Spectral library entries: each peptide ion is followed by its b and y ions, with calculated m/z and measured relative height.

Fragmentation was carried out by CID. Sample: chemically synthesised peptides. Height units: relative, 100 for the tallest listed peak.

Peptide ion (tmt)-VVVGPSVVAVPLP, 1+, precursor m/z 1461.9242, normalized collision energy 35
* 428.307[2] [b2]
* 527.375[5] [b3]
* 584.397[3] [b4]
* 768.482[3] [b6]
* 867.550[9] [b7]
* 966.619[14] [b8]
* 1037.656[36] [b9]
* 1136.724[100] [b10]
* 1233.777[2] [b11]
* 1346.861[14] [b12]

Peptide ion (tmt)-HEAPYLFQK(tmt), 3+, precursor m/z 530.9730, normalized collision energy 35
* 252.671[4] [y2^2]
* 326.205[24] [y3^2]
* 332.684[2] [b4^2]
* 376.276[40] [y1]
* 382.747[7] [y4^2]
* 414.216[35] [b5^2]
* 470.758[100] [b6^2]
* 496.272[1] [b2]
* 504.334[46] [y2]
* 512.805[28] [y6^2]
* 544.292[30] [b7^2]
* 548.324[1] [y7^2]
* 567.309[15] [b3]
* 608.322[49] [b8^2]
* 651.403[33] [y3]
* 764.487[3] [y4]
* 827.425[7] [b5]
* 940.509[13] [b6]
* 1087.577[2] [b7]

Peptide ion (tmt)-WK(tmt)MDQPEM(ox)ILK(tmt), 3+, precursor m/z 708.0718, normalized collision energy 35
* 376.276[2] [y1]
* 488.291[1] [y6^2]
* 489.360[3] [y2]
* 510.291[40] [b4^2]
* 574.320[6] [b5^2]
* 602.444[2] [y3]
* 687.368[100] [b7^2]
* 760.886[3] [b8^2]
* 817.428[2] [b9^2]
* 873.970[2] [b10^2]
* 975.575[2] [y6]
* 1019.575[1] [b4]
* 1103.633[3] [y7]
* 1147.633[2] [b5]

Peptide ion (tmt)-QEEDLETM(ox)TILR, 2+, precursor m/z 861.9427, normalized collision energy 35
* 288.203[2] [y2]
* 358.229[11] [b1]
* 401.287[3] [y3]
* 487.271[20] [b2]
* 502.335[6] [y4]
* 616.314[18] [b3]
* 618.811[1] [y10^2]
* 649.370[2] [y5]
* 731.341[100] [b4]
* 750.418[19] [y6]
* 844.425[21] [b5]
* 879.460[3] [y7]
* 973.468[45] [b6]
* 992.544[59] [y8]
* 1074.515[11] [b7]
* 1107.571[13] [y9]
* 1221.551[8] [b8]
* 1236.614[15] [y10]
* 1322.598[3] [b9]
* 1365.657[11] [y11]
* 1435.682[4] [b10]
* 1548.766[10] [b11]

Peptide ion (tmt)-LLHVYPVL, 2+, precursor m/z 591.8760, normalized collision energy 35
* 231.170[2] [y2]
* 328.223[45] [y3]
* 343.254[3] [b1]
* 346.736[9] [b4^2]
* 428.268[27] [b5^2]
* 456.338[7] [b2]
* 476.795[17] [b6^2]
* 491.286[20] [y4]
* 526.329[83] [b7^2]
* 692.466[27] [b4]
* 840.498[3] [y7]
* 855.529[100] [b5]

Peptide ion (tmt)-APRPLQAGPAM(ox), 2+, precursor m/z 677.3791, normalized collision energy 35
* 237.090[1] [y2]
* 301.207[24] [b1]
* 334.143[9] [y3]
* 391.165[9] [y4]
* 398.260[3] [b2]
* 446.782[6] [b6^2]
* 462.202[6] [y5]
* 482.301[8] [b7^2]
* 510.811[10] [b8^2]
* 527.279[4] [y10^2]
* 554.361[9] [b3]
* 559.338[11] [b9^2]
* 590.260[3] [y6]
* 594.856[100] [b10^2]
* 651.414[1] [b4]
* 764.498[8] [b5]
* 800.397[7] [y8]
* 892.557[16] [b6]
* 963.594[14] [b7]
* 1020.615[16] [b8]
* 1053.551[40] [y10]
* 1188.705[8] [b10]

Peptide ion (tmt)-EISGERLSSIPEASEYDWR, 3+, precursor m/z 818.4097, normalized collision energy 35
* 359.213[2] [b1]
* 361.198[41] [y2]
* 472.297[2] [b2]
* 551.309[1] [b8^2]
* 576.751[2] [y9^2]
* 594.825[3] [b9^2]
* 639.289[2] [y4]
* 651.367[8] [b10^2]
* 745.393[2] [b5]
* 764.414[9] [b12^2]
* 768.331[2] [y5]
* 799.933[3] [b13^2]
* 843.449[1] [b14^2]
* 855.363[3] [y6]
* 907.970[10] [b15^2]
* 926.400[4] [y7]
* 989.502[4] [b16^2]
* 991.466[2] [y17^2]
* 1047.016[98] [b17^2]
* 1048.008[100] [y18^2]
* 1055.443[1] [y8]
* 1140.055[1] [b18^2]
* 1152.496[8] [y9]
* 1301.726[7] [b10]

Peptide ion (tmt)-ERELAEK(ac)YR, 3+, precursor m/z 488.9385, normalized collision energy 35
* 175.119[13] [y1]
* 258.161[26] [b2^2]
* 322.682[22] [b3^2]
* 338.182[17] [y2]
* 354.687[4] [y5^2]
* 359.213[12] [b1]
* 379.224[10] [b4^2]
* 411.229[1] [y6^2]
* 414.742[17] [b5^2]
* 475.751[8] [y7^2]
* 479.264[61] [b6^2]
* 508.288[61] [y3]
* 553.801[11] [y8^2]
* 564.317[100] [b7^2]
* 637.330[54] [y4]
* 644.357[1] [b3]
* 645.848[74] [b8^2]
* 708.367[51] [y5]
* 757.441[2] [b4]
* 821.452[15] [y6]
* 828.478[1] [b5]
* 950.494[10] [y7]
* 957.520[5] [b6]
* 1127.626[5] [b7]

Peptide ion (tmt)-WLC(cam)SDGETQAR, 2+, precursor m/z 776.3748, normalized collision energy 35
* 374.215[1] [y3]
* 416.250[21] [b1]
* 475.262[21] [y4]
* 529.334[16] [b2]
* 604.305[1] [y5]
* 661.326[100] [y6]
* 689.364[14] [b3]
* 863.385[9] [y8]
* 891.423[84] [b5]
* 948.445[5] [b6]
* 1023.416[23] [y9]
* 1077.487[22] [b7]
* 1136.500[27] [y10]
* 1178.535[5] [b8]
* 1306.594[5] [b9]
* 1377.631[6] [b10]

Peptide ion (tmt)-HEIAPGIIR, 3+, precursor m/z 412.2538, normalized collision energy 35
* 340.700[3] [b4^2]
* 367.229[9] [b1]
* 389.226[4] [b5^2]
* 401.287[4] [y3]
* 417.737[1] [b6^2]
* 458.309[21] [y4]
* 496.272[21] [b2]
* 555.361[100] [y5]
* 609.356[19] [b3]
* 626.398[19] [y6]
* 680.393[40] [b4]

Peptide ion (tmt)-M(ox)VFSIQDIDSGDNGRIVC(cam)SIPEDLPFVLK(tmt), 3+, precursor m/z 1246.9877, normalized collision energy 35
* 376.276[5] [y1]
* 489.360[5] [y2]
* 823.459[5] [b5]
* 832.549[20] [y5]
* 945.633[65] [y6]
* 1036.592[5] [y16^2]
* 1047.030[10] [b17^2]
* 1060.660[5] [y7]
* 1066.544[20] [b7]
* 1093.614[100] [y17^2]
* 1170.562[10] [b19^2]
* 1179.628[10] [b8]
* 1189.703[10] [y8]
* 1223.154[85] [y20^2]
* 1227.104[55] [b20^2]
* 1280.668[10] [y21^2]
* 1286.756[40] [y9]
* 1294.655[30] [b9]
* 1337.210[40] [y22^2]
* 1397.665[85] [b23^2]
* 1399.840[5] [y10]
* 1454.207[20] [b24^2]
* 1502.733[5] [b25^2]
* 1553.735[30] [b12]
* 1625.802[5] [b27^2]
* 1682.344[15] [b28^2]

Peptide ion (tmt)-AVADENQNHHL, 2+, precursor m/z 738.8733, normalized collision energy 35
* 269.161[13] [y2]
* 301.207[5] [b1]
* 400.276[6] [b2]
* 406.220[5] [y3]
* 471.313[4] [b3]
* 520.263[2] [y4]
* 586.340[38] [b4]
* 588.773[3] [y10^2]
* 604.797[25] [b9^2]
* 648.321[1] [y5]
* 673.326[100] [b10^2]
* 715.382[13] [b5]
* 762.364[6] [y6]
* 829.425[6] [b6]
* 891.407[17] [y7]
* 957.484[10] [b7]
* 1006.434[3] [y8]
* 1071.527[22] [b8]
* 1077.471[4] [y9]
* 1176.539[4] [y10]
* 1208.586[32] [b9]